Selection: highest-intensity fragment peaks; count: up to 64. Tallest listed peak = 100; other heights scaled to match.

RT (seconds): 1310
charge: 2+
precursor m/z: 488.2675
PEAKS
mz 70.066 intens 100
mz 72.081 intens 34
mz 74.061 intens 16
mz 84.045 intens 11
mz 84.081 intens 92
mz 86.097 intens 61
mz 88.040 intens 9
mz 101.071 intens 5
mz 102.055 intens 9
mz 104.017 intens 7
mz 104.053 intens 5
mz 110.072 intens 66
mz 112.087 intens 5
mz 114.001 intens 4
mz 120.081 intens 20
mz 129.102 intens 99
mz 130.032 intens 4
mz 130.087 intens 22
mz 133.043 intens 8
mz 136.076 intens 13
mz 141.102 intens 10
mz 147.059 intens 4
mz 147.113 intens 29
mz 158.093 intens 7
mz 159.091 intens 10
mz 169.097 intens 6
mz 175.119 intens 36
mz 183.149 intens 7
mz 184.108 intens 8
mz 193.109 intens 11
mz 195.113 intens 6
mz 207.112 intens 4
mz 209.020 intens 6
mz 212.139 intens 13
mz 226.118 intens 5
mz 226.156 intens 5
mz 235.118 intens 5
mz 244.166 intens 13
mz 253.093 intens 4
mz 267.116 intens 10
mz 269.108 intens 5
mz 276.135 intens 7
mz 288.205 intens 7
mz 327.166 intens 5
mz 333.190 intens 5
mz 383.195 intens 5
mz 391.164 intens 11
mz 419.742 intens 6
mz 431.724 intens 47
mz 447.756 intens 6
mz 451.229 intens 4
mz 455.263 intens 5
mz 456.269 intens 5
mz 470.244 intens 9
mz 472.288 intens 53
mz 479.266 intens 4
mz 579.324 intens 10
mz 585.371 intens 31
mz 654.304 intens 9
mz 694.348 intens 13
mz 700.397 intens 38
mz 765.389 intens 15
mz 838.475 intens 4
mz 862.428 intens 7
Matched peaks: 70.07 -> immonium P; 84.08 -> immonium K-NH3; 86.10 -> immonium L/I; 88.04 -> immonium D; 104.05 -> immonium M; 112.09 -> immonium R-NH3; 158.09 -> y1-NH3; 175.12 -> y1; 212.14 -> b2-CH4SO; 276.14 -> b2; 288.21 -> y2; 327.17 -> b3-CH4SO; 391.16 -> b3; 455.26 -> y4-NH3; 456.27 -> precursor-CH4SO 2+; 472.29 -> y4; 479.27 -> precursor-H2O 2+; 585.37 -> y5; 700.40 -> y6
Putative peptide: M(+15.99)KDIPSIR (confidence 99%)
Mods: oxidation on M1
Formula: C41H74N12O13S
Calculated monoisotopic mass: 974.5219 Da
Error: -1.5 ppm
Explained intensity: 45%
Bonds covered: 5 of 7
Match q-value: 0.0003
Protein match: NADH dehydrogenase [ubiquinone] flavoprotein 1, mitochondrial (M513_10333, A0A085LUY2)
Residues: 456-463
Measured neutral mass: 974.520 Da

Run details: The sample is from Trichuris suis. SDS-PAGE band excised, reduced, alkylated, in-gel trypsin digestion; nano-LC on Acclaim PepMap C18 (25 cm) with acetonitrile/formic acid gradient; Q Exactive HF Orbitrap, positive mode, top-10 HCD data-dependent acquisition. Cleaved with trypsin.